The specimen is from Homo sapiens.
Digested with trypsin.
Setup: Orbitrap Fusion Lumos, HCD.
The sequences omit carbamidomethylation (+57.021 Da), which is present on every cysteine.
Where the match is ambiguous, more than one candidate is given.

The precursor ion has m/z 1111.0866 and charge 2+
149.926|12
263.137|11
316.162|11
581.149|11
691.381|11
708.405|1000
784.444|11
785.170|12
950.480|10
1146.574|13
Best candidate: LCVLNEILGTERDYVGTLR
Match confidence: 60%
Not ruled out: none close
Fragment matches: 263.137 (internal YV), 691.381 (y6-NH3), 708.405 (y6)